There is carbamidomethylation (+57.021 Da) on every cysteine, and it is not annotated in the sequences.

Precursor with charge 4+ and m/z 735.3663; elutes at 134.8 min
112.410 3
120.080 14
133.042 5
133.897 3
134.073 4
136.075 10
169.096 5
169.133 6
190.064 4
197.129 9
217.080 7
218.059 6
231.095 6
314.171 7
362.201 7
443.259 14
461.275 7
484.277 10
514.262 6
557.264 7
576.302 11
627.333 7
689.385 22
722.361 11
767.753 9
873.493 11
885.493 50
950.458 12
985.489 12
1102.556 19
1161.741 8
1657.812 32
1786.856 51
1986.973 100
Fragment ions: 885.49 y8, 689.39 y6, 1102.56 y10, 443.26 y8++, 120.08 immonium F, 576.30 y5, 136.08 immonium Y, 362.20 y3, 461.28 y4, 514.26 y9-H2O++, 133.04 immonium C(cam)
Putative peptide: IQEELNYFEEIVSEIGCPVIDVSQK - 0.90
Molecular formula: C130H204N30O45S | Calculated mass: 2937.4318 Da | Precursor mass error: +1.5 ppm | Species: Staphylococcus aureus | Precursor neutral mass: 2937.436 Da | Residues the ladder does not order: I1-I15, G16-C17, P18-V19, S23-K25

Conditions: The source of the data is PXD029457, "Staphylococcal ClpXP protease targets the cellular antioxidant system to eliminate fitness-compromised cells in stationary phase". The biological material was derived from Staphylococcus aureus. Proteolysis: trypsin. Instrument = Orbitrap Fusion Lumos.